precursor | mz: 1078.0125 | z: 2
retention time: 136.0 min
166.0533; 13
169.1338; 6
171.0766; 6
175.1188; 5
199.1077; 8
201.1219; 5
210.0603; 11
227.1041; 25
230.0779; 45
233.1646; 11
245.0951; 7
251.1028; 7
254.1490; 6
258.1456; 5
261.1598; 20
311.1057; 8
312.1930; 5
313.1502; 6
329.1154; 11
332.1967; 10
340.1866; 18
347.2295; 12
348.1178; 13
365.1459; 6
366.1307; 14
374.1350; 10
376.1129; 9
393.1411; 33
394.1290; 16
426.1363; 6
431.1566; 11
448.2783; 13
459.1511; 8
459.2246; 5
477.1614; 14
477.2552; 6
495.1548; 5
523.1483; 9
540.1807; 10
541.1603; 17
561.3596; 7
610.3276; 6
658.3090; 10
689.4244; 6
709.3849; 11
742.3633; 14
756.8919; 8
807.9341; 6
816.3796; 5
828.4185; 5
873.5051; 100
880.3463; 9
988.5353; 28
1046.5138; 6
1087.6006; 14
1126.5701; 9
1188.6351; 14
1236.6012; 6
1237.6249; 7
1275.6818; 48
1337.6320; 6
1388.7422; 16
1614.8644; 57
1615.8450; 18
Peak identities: {"int PE-CO": 199.1077, "int IS": 201.1219, "int PE": 227.1041, "int M(ox)P": 245.0951, "int YM(ox)": 311.1057, "int PSQ": 313.1502, "int PEI": 340.1866, "y3": 347.2295, "a3": 366.1307, "b3-H2O": 376.1129, "b3": 394.1290, "int N(deam)YM(ox)": 426.1363, "y4": 448.2783, "b4-CH4SO": 477.1614, "b4-H2O": 523.1483, "b4": 541.1603, "y5": 561.3596, "y6": 689.4244, "y15++": 807.9341, "y8": 873.5051, "b7": 880.3463, "y9": 988.5353, "y10": 1087.6006, "y11": 1188.6351, "y12": 1275.6818, "y15": 1614.8644}
Putative peptide: DN(deam)YM(ox)PEISTVDPSQLTSIK - fair, 75%
Observed mass: 2154.010 Da

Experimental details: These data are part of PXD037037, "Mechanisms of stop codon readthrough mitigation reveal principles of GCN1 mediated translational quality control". Species in the dataset: Caenorhabditis elegans and Homo sapiens. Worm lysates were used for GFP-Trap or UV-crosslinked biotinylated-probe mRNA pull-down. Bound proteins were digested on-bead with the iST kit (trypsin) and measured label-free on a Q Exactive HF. Cleaved with trypsin. For these measurements the instrument was Q Exactive HF and fragmentation was done by HCD.